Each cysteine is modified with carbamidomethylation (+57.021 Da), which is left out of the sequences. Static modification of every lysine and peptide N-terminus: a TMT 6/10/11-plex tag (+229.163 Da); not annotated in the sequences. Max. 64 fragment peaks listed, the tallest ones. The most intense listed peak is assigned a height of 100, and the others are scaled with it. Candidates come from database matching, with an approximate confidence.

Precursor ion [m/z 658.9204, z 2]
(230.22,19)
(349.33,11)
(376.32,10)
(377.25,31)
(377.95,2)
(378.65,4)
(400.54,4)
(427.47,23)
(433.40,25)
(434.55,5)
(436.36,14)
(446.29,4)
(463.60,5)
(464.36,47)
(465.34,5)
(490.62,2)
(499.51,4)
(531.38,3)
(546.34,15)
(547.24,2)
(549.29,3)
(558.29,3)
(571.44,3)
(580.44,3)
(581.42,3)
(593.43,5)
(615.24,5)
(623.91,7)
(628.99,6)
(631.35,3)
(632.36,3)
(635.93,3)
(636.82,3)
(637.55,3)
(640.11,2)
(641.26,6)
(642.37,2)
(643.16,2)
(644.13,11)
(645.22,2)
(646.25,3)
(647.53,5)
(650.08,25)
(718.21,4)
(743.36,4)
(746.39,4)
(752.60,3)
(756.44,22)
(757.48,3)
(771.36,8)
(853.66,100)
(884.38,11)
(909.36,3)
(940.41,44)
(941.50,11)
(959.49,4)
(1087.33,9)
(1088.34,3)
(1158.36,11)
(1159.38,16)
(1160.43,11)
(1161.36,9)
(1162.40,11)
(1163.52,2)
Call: FSPPLLGK
Confidence: 99%
Formula: C58[13C]8H107N11[15N]2O14
Calculated mass: 1315.8270 Da
Precursor mass error: -0.5 ppm
Intensity explained: 63%
Measured neutral mass: 1315.826 Da
Residues the ladder does not order: P4-L5
Interpreted peaks: 349.33 [a1] | 376.32 [y1] | 377.25 [b1] | 427.47 [y6 2+] | 433.40 [y2] | 434.55 [y2 13C] | 436.36 [a2] | 446.29 [b2-H2O] | 464.36 [b2] | 465.34 [b2 13C] | 546.34 [y3] | 547.24 [y3 13C] | 650.08 [precursor-H2O 2+] | 756.44 [y5] | 757.48 [y5 13C] | 771.36 [b5] | 853.66 [y6] | 884.38 [b6] | 940.41 [y7]

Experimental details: organism=Homo sapiens. Sample conditions: run type: fraction series; material: hiPSC-derived pancreatic endocrine cells and adult pancreatic islets (mixed in TMT pool); extract: basic pH reversed-phase peptide fraction. The protease used was trypsin. MS/MS on Orbitrap Fusion, fragmentation by CID. Expect fragment mass errors of up to 0.5 m/z.